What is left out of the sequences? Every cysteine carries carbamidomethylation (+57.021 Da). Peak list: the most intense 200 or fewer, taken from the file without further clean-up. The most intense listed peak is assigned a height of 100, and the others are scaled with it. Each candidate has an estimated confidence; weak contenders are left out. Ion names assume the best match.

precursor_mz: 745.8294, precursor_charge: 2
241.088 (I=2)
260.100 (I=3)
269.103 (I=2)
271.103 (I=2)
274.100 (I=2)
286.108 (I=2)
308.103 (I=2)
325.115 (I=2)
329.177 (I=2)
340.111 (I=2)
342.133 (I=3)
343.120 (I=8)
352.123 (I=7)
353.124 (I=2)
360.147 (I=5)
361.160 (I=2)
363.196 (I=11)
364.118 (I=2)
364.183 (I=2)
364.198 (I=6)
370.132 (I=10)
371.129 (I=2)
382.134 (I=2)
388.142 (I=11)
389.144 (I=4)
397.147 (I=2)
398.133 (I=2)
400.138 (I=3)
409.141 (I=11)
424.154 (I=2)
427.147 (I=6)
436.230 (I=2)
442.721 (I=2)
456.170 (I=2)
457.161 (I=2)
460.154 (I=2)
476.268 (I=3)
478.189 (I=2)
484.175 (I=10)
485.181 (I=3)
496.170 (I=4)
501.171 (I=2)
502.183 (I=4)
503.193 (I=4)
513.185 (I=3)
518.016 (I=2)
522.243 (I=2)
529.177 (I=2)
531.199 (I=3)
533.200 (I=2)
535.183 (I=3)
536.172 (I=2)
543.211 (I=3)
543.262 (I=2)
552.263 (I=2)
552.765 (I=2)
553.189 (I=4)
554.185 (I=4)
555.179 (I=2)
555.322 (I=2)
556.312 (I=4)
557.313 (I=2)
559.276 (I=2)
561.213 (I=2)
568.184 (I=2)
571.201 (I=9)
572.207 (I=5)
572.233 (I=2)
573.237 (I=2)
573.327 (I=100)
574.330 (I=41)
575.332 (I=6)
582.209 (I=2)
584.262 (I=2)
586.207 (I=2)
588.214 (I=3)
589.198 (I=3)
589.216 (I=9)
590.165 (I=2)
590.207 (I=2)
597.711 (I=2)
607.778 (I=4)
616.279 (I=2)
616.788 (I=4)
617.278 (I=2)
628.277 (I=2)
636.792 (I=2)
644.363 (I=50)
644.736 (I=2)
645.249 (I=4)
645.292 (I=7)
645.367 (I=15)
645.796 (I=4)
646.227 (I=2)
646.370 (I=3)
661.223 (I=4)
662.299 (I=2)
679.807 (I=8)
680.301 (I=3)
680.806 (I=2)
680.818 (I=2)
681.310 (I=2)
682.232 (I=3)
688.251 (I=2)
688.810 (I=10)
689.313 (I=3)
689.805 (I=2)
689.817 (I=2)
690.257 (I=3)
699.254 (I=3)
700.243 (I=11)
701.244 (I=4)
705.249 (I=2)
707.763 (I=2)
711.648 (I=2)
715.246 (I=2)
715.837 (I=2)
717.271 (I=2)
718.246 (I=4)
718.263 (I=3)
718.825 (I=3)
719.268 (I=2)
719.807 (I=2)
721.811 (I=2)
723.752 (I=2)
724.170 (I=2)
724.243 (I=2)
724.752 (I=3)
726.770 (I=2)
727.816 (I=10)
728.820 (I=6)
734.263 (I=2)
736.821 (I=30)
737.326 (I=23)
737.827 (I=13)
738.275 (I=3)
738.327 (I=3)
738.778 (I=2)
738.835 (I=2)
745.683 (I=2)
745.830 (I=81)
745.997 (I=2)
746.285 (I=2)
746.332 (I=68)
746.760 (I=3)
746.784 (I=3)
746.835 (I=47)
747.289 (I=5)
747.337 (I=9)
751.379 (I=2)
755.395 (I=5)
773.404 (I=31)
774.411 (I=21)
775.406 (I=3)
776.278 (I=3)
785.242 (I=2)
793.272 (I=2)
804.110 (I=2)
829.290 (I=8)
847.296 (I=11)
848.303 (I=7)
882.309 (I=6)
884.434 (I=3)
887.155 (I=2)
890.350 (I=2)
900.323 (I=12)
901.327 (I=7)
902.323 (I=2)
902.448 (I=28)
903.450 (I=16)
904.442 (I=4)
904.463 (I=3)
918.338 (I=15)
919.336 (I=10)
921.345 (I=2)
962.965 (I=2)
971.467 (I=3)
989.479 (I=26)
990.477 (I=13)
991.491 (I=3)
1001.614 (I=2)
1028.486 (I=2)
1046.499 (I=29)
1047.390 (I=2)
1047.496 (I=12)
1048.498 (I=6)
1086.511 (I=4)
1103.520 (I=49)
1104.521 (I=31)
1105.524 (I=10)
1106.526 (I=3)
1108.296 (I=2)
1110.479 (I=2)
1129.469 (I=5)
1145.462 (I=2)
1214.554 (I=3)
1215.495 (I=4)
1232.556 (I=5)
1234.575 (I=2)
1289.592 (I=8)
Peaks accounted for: 363.20 = y3 +STR, 573.33 = y5 +PL, 644.36 = y6 +A, 773.40 = y7 +E, 902.45 = y8 +E, 989.48 = y9 +S, 1046.50 = y10 +G, 1103.52 = y11 +G, 552.26 = y11++, 1232.56 = y12 +E, 616.79 = y12++, 1289.59 = y13 +G, 645.29 = y13++, 688.81 = y14++ +S, 388.14 = b5, 502.18 = b7 +GG, 589.22 = b8 +S, 718.26 = b9 +E, 847.30 = b10 +E, 918.34 = b11 +A, 1215.50 = b14 +PLS, 555.32 = y5-H2O, 556.31 = y5-NH3, 755.40 = y7-H2O, 884.43 = y8-H2O, 442.72 = y8-H2O++, 971.47 = y9-H2O, 1028.49 = y10-H2O, 1086.51 = y11-NH3, 543.26 = y11-H2O++, 1214.55 = y12-H2O, 607.78 = y12-H2O++, 636.79 = y13-NH3++, 679.81 = y14-H2O++, 241.09 = b4-H2O, 370.13 = b5-H2O, 427.15 = b6-H2O, 484.18 = b7-H2O, 571.20 = b8-H2O, 700.24 = b9-H2O, 829.29 = b10-H2O, 900.32 = b11-H2O, 360.15 = a5, 690.26 = a9, 736.82 = parent-H2O++, 745.83 = parent++, 274.10 = internal-SGE, 364.20 = y3 13C, 389.14 = b5 13C, 485.18 = b7-H2O 13C, 552.77 = y11++ 13C, 557.31 = y5-NH3 13C, 572.21 = b8-H2O 13C, 574.33 = y5 13C, 575.33 = y5 13C2, 645.80 = y13++ 13C, 689.31 = y14++ 13C, 689.82 = y14++ 13C2, 701.24 = b9-H2O 13C, 719.27 = b9 13C, 737.33 = parent-H2O++ 13C, 737.83 = parent-H2O++ 13C2, 738.33 = parent-H2O++ 13C3, 746.33 = parent++ 13C, 746.84 = parent++ 13C2, 747.34 = parent++ 13C3, 774.41 = y7 13C, 848.30 = b10 13C, 901.33 = b11-H2O 13C, 902.32 = b11-H2O 13C2, 903.45 = y8 13C, 919.34 = b11 13C, 990.48 = y9 13C, 1047.50 = y10 13C, 1048.50 = y10 13C2, 1104.52 = y11 13C, 1105.52 = y11 13C2, 1106.53 = y11 13C3
Peptide call: GGSGEGGSEEAPLSTR
Reliability: 99%
PTMs: none
Chemical formula: C58H95N19O27
Matched intensity: 76%
Cleavages seen: 12 of 15
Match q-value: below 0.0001
Neutral mass: 1489.644 Da
Order not shown by the fragments: P12-L13, T15-R16

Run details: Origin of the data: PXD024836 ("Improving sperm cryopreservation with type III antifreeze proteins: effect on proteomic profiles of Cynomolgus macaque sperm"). Protease for the digest: trypsin. Spectra from timsTOF Pro.